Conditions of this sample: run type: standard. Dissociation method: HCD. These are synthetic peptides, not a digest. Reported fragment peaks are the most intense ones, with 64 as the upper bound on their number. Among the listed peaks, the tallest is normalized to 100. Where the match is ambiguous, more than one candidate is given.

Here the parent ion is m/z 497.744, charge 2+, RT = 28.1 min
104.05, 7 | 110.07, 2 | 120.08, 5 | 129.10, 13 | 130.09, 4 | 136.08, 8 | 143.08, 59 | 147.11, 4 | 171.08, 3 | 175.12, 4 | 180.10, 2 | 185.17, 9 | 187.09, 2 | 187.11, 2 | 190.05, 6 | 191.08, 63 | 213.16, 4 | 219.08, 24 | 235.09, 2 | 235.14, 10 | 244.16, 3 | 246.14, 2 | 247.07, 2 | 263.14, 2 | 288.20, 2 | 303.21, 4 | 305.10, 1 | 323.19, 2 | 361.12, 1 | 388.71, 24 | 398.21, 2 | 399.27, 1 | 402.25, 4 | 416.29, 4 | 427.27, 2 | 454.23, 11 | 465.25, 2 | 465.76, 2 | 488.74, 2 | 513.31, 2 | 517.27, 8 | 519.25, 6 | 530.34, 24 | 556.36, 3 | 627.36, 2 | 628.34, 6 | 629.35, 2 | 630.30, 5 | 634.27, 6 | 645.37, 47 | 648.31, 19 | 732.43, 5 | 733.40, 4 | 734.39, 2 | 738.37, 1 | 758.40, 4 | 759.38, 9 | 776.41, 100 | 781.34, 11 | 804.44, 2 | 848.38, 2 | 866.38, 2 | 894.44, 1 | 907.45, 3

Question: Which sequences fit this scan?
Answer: SMMDNIRK, probability 99%

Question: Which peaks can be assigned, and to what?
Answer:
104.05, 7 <imm. M> | 110.07, 2 <?> | 120.08, 5 <?> | 129.10, 13 <y1-H2O> | 130.09, 4 <y1-NH3> | 136.08, 8 <?> | 143.08, 59 <?> | 147.11, 4 <y1> | 171.08, 3 <?> | 175.12, 4 <?> | 180.10, 2 <?> | 185.17, 9 <?> | 187.09, 2 <?> | 187.11, 2 <?> | 190.05, 6 <?> | 191.08, 63 <a2> | 213.16, 4 <?> | 219.08, 24 <b2> | 235.09, 2 <?> | 235.14, 10 <?> | 244.16, 3 <?> | 246.14, 2 <?> | 247.07, 2 <int. MD> | 263.14, 2 <?> | 288.20, 2 <?> | 303.21, 4 <y2> | 305.10, 1 <?> | 323.19, 2 <y5^2+> | 361.12, 1 <int. MDN> | 388.71, 24 <y6^2+> | 398.21, 2 <?> | 399.27, 1 <y3-NH3> | 402.25, 4 <?> | 416.29, 4 <y3> | 427.27, 2 <?> | 454.23, 11 <y7^2+> | 465.25, 2 <?> | 465.76, 2 <?> | 488.74, 2 <precursor-H2O^2+> | 513.31, 2 <y4-NH3> | 517.27, 8 <?> | 519.25, 6 <?> | 530.34, 24 <y4> | 556.36, 3 <?> | 627.36, 2 <?> | 628.34, 6 <y5-NH3> | 629.35, 2 <?> | 630.30, 5 <?> | 634.27, 6 <?> | 645.37, 47 <y5> | 648.31, 19 <?> | 732.43, 5 <?> | 733.40, 4 <?> | 734.39, 2 <?> | 738.37, 1 <?> | 758.40, 4 <y6-H2O> | 759.38, 9 <y6-NH3> | 776.41, 100 <y6> | 781.34, 11 <?> | 804.44, 2 <?> | 848.38, 2 <b7> | 866.38, 2 <?> | 894.44, 1 <?> | 907.45, 3 <y7>

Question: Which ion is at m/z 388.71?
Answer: At m/z 388.71: y6^2+, corresponding to the last 6 residues (MDNIRK), charge 2+.